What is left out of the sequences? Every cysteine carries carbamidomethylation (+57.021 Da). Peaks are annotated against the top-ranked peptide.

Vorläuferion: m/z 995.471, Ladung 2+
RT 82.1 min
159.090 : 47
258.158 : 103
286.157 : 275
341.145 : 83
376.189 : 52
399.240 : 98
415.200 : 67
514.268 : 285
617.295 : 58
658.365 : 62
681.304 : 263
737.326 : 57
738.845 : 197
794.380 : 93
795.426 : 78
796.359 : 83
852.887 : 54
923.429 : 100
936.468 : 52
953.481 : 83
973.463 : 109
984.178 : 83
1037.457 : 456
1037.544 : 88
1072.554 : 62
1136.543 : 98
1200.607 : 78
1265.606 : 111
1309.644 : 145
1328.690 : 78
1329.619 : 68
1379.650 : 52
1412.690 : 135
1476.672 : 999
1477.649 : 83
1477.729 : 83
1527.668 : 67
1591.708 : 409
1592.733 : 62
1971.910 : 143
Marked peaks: 376.189 y3, 681.304 y6, 794.380 y7, 923.429 y8, 1037.457 y9, 1136.543 y10, 1476.672 y13, 738.845 y13++, 1591.708 y14, 796.359 y14++, 852.887 y15++, 286.157 b2, 399.240 b3, 514.268 b4, 953.481 b8, 1309.644 b11, 1412.690 y13-CH4SO, 1379.650 b12-NH3, 258.158 a2, 341.145 internal PNE, 415.200 internal WLD, 159.090 imm. W
Likeliest peptide: VWLDPNEVNEISM(ox)ANSR (99%)
PTMs: oxidation on M13
Calculated monoisotopic mass: 1988.9262 Da
Backbone bonds with an ion: 9 of 16
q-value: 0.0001
Order not shown by the fragments: V1-W2, P5-E7, S12-A14, N15-R17

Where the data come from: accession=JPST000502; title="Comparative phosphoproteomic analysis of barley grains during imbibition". Sample details: organism: Hordeum vulgare; strain: Golden Promise; material: embryo; extract: phosphopeptide enrichment (HAMMOC, titania). The proteins had been digested by trypsin. MS used: TripleTOF 5600.